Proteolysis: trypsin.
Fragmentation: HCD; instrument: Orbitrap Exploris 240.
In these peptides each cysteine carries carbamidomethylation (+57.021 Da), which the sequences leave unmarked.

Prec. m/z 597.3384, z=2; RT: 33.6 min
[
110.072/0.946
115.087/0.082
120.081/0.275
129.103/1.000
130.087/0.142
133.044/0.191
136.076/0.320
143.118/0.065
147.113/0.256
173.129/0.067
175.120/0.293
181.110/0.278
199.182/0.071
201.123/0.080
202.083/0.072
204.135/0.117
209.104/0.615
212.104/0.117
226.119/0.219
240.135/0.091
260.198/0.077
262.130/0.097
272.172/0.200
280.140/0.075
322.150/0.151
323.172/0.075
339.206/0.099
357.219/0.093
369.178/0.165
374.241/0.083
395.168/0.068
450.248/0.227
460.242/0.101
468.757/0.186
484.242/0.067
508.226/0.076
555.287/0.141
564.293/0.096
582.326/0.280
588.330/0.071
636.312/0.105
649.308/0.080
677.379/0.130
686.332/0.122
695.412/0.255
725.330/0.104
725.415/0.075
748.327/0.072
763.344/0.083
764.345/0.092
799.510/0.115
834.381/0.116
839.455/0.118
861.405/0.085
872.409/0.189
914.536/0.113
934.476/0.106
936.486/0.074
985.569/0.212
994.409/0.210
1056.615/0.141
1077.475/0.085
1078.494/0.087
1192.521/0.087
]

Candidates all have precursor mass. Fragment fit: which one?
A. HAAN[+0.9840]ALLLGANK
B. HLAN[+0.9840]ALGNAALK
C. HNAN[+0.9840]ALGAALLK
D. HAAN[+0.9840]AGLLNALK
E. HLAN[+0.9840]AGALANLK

The answer is HAAN[+0.9840]AGLLNALK, option D.

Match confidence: firm, 98%
Annotation:
| m/z | ion |
|---|---|
| 147.113 | y1 |
| 260.198 | y2 |
| 799.510 | y8 |
| 914.536 | y9 |
| 985.569 | y10 |
| 1056.615 | y11 |
| 209.104 | b2 |
| 280.140 | b3 |
| 395.168 | b4 |
| 636.312 | b7 |
| 934.476 | b10 |
| 129.103 | y1-18 |
| 130.087 | y1-17 |
| 262.130 | b3-18 |
| 181.110 | a2 |
| 588.330 | precursor-18^2 |
| 110.072 | immonium H |